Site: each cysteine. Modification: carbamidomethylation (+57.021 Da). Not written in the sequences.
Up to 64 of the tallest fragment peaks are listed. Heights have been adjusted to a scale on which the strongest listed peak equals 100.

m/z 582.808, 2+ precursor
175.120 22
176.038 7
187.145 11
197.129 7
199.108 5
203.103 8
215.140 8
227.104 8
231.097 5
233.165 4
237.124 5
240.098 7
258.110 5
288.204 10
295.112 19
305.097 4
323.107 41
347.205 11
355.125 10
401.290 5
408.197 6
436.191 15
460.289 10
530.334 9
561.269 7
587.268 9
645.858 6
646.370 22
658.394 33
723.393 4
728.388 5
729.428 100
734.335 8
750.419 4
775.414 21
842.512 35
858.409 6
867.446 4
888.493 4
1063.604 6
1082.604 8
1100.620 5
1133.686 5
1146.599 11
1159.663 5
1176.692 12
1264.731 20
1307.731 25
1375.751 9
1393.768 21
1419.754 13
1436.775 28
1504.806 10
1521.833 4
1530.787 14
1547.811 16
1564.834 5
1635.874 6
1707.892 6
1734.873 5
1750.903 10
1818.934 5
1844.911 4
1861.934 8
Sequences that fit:
- [+27.9949]-M[+15.9949]FLAQEIIR: strong
Modified residues: formylation on the N-terminus and oxidation on M1; Elemental formula: C52H85N13O15S; Matched intensity: 40%; Bond coverage: 8 of 8; Protein's organism: Enterobacter cloacae
Marked peaks:
ion	m/z
y1	175.120
b1	176.038
y2	288.204
a2	295.112
b2-18	305.097
b2	323.107
y3	401.290
a3	408.197
b3	436.191
y4	530.334
y5	658.394
y6	729.428
y7	842.512

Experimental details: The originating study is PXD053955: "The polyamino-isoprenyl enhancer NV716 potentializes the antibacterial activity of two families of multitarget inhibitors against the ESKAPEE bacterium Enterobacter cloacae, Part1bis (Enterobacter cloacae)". Sample species: Enterobacter cloacae. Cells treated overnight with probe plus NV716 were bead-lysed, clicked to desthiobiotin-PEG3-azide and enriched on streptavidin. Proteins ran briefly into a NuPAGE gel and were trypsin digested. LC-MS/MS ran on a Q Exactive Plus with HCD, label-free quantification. Recorded for this sample: strain: ATCC 23355; material: cell lysate; extract: streptavidin enrichment of click-labelled proteins. The digest was prepared with trypsin. Spectrometer: Q Exactive Plus. These are deconvoluted peaks, so an ion of higher charge, the precursor included, can appear at its 1+ m/z.